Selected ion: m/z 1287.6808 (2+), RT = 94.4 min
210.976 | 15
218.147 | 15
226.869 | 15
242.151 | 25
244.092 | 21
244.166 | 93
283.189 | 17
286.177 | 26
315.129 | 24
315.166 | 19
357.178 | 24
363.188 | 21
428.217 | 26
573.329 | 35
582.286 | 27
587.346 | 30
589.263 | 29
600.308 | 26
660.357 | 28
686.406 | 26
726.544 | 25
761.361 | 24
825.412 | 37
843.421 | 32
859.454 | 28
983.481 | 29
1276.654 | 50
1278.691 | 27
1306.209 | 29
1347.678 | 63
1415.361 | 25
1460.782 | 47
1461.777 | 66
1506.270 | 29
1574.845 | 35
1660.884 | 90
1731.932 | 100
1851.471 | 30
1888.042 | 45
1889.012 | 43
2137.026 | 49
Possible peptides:
1. TALQDASGVASLLATTEC[+57.0215]VVTEIPK - strong, 90%
Modifications: carbamidomethylation on C18
Precursor error: +8.2 ppm
Matched intensity: 62%
Precursor neutral mass: 2573.347 Da
Matched peaks: 244.166 [y2 +PK], 587.346 [y5 +TEI], 686.406 [y6 +V], 1276.654 [y11], 1347.678 [y12 +A], 1460.782 [y13 +L], 1660.884 [y15 +SL], 1731.932 [y16 +A], 1888.042 [y18 +GV], 286.177 [b3 +TAL], 600.308 [b6 +QDA], 843.421 [b9 +SGV], 582.286 [b6-18], 825.412 [b9-18], 983.481 [b11-18], 242.151 [int(LQ)], 244.092 [int(QD)], 315.166 [int(ASGV)], 357.178 [int(LQD)], 428.217 [int(ALQD)], 1461.777 [y13 13C]

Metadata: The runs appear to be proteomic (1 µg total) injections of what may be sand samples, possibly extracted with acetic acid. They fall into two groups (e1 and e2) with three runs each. Protease for the digest: trypsin. Precursors were fragmented using HCD.